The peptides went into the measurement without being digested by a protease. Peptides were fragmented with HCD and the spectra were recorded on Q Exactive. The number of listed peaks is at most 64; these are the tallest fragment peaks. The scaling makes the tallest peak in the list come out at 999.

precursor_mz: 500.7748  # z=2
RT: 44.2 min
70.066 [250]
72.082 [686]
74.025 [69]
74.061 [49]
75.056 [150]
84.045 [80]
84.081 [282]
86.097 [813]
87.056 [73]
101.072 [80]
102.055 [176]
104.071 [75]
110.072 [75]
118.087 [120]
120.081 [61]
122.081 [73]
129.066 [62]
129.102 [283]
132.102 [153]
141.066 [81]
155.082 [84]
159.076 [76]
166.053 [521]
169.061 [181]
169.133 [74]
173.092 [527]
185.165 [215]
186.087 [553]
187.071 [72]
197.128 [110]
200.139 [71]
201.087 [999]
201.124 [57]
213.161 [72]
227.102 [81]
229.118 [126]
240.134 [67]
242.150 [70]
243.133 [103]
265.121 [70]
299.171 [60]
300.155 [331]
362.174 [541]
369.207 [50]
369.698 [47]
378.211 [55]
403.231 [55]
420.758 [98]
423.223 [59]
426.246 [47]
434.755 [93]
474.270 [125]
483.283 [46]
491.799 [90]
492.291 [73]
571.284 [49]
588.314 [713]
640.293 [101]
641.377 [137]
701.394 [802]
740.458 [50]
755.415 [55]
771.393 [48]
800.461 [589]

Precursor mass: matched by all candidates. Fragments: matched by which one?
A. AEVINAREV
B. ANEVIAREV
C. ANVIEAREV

Best fit: A

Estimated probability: 99%
Identified fragments: 72.082 is imm. V; 84.045 is imm. E-18; 86.097 is imm. L/I; 87.056 is imm. N; 102.055 is imm. E; 118.087 is y1; 173.092 is a2; 185.165 is internal-VI-28; 186.087 is internal-NA; 201.087 is b2; 213.161 is internal-VI; 229.118 is y2-18; 299.171 is internal-INA; 300.155 is b3; 369.207 is b7-17(2+); 403.231 is y3; 474.270 is y4; 571.284 is y5-17; 588.314 is y5; 701.394 is y6; 800.461 is y7